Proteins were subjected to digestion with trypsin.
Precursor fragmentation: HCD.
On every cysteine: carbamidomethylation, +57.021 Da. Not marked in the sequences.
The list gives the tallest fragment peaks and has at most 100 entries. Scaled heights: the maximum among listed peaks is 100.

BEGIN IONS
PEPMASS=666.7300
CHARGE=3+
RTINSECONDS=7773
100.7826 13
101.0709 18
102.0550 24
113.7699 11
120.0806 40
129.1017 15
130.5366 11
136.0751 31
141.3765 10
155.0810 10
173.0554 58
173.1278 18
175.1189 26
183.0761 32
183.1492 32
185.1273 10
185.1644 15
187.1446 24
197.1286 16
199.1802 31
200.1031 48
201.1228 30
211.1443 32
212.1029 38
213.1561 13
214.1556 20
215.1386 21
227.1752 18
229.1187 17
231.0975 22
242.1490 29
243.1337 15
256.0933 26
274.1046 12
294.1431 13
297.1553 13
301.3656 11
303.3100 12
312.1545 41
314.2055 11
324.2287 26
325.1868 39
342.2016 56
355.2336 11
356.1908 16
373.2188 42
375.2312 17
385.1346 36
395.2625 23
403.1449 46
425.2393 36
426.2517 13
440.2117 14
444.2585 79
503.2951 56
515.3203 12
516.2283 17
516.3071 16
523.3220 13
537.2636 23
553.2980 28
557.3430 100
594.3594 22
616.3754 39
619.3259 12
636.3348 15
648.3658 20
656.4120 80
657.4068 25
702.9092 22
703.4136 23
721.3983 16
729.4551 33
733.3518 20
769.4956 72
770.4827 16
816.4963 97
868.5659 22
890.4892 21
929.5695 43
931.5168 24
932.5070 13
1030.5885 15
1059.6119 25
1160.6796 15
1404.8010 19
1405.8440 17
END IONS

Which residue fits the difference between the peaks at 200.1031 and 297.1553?
gap=97.0522; residue=proline (P); residue mass=97.0528

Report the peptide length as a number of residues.
Residue count: 20.

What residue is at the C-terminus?
Arginine, i.e. R.

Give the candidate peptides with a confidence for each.
* AQPLLAPGDGPIVLVLAPTR (prob. 0.99)

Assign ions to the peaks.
[(557.3430, "y(5)"), (656.4120, "y(6)"), (444.2585, "y(4)"), (769.4956, "y(7)"), (200.1031, "b(2)"), (373.2188, "y(3)"), (183.0761, "b(2)-NH3"), (175.1189, "y(1)"), (324.2287, "int(PLL)"), (395.2625, "int(PLLA)"), (537.2636, "int(PGDGPI)"), (703.4136, "y(14)^2+ M+1"), (702.9092, "y(14)^2+"), (594.3594, "b(6)"), (868.5659, "y(8)"), (1404.8010, "y(14)"), (101.0709, "imm(Q)"), (356.1908, "y(3)-NH3"), (297.1553, "b(3)"), (523.3220, "b(5)"), (426.2517, "y(4)-H2O")]

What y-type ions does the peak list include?
y1, y3, y4, y5, y6, y7, y8 and y14.

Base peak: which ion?
Ion: y(5). m/z: 557.3430. Corresponds to the last 5 residues (LAPTR), charge 1+.

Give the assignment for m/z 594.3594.
The m/z 594.3594 peak is b(6), meaning the first 6 residues (AQPLLA), charge 1+.

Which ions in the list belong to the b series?
b2, b3, b5 and b6.